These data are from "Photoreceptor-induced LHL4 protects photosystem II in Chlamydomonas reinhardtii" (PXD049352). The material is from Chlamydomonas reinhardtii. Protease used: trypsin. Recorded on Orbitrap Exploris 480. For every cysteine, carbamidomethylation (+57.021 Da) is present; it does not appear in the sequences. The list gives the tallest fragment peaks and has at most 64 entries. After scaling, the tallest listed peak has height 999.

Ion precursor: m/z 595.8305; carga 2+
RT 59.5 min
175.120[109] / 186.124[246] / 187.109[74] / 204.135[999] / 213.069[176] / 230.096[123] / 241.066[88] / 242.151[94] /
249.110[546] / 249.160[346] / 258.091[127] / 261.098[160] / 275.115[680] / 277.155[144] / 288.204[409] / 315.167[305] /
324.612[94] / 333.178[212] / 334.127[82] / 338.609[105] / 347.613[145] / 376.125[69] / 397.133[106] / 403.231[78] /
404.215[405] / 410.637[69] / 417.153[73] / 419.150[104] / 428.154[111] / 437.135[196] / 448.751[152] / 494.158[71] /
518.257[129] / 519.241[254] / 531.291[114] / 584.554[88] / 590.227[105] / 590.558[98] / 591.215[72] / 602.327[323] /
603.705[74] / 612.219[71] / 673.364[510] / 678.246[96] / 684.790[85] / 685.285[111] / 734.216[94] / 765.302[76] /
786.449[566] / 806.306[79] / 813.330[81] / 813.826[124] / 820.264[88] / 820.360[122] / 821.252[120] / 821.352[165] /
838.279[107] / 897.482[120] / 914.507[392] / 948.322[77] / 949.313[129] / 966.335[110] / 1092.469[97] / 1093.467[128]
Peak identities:
* 175.12 = y1 +R
* 288.20 = y2 +I
* 403.23 = y3 +D
* 531.29 = y4 +Q
* 602.33 = y5 +A
* 673.36 = y6 +A
* 786.45 = y7 +L
* 914.51 = y8 +Q
* 277.16 = b2 +YL
* 897.48 = y8-NH3
* 448.75 = y8-H2O(2+)
* 249.16 = a2
Suggested sequence: YLQLAAQDIR
Probability: 0.99
Close rivals: none close
Modified residues: none | Calculated monoisotopic mass: 1189.6455 Da | Matched intensity: 28% | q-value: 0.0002 | Source protein: Golgi apparatus protein 1 (CHLRE_12g512000v5, A0A2K3D2H8) | Location: 552-561 | Residues the ladder does not order: Y1-L2